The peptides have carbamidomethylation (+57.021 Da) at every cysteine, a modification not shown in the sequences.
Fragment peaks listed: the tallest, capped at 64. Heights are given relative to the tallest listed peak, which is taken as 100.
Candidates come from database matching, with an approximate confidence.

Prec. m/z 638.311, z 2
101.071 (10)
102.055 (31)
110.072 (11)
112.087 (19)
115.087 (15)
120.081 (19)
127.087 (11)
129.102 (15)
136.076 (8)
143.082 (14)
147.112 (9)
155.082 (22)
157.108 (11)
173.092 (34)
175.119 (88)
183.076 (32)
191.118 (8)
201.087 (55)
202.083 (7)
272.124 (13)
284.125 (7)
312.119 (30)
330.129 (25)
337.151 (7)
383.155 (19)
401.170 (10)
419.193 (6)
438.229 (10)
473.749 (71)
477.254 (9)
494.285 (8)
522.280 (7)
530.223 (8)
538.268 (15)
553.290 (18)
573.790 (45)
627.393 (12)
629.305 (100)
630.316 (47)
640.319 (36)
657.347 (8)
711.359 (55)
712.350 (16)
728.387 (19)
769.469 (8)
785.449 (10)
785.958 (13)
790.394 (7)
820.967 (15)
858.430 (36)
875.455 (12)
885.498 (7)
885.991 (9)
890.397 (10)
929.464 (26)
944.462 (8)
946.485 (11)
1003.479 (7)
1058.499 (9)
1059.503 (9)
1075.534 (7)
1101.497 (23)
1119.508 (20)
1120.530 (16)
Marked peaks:
102.055: a(1)
112.087: immonium R-NH3
120.081: immonium F
136.076: immonium Y
157.108: y(1)-H2O
173.092: a(2)
175.119: y(1)
183.076: b(2)-H2O
201.087: b(2)
272.124: int. AEA
312.119: b(3)-H2O
330.129: b(3)
383.155: b(4)-H2O
401.170: b(4)
419.193: int. AEAF
438.229: y(6)^2
473.749: y(7)^2
477.254: y(3)-NH3
494.285: y(3)
530.223: b(5)-H2O
538.268: y(8)^2
573.790: y(9)^2
629.305: parent-H2O^2
640.319: y(4)-NH3
657.347: y(4)
711.359: y(5)-NH3
728.387: y(5)
858.430: y(6)-NH3
875.455: y(6)
929.464: y(7)-NH3
946.485: y(7)
1058.499: y(8)-NH3
1059.503: y(8)-NH3 isotope
1075.534: y(8)
1101.497: b(9)
Interpretation: EAEAFAYYRR
ID confidence: high, 99%
Modified residues: none | Molecular formula: C58H82N16O17 | Theoretical neutral mass: 1274.6044 Da | Bonds covered: 8 of 9 | Protein match: MAX gene-associated protein (MGA, Q8IWI9) | Protein's organism: Homo sapiens | Neutral mass: 1274.607 Da

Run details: Biological source: Homo sapiens. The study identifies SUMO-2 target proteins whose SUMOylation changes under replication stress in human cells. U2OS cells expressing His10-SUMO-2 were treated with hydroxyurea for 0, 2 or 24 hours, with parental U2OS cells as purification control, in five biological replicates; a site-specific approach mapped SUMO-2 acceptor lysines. The sample: strain: U2OS; treatment: hydroxyurea; time: 24 h; extract: His10-SUMO-2 conjugate purification (denaturing). Proteins were proteolysed with trypsin. The peptide ions were fragmented by HCD.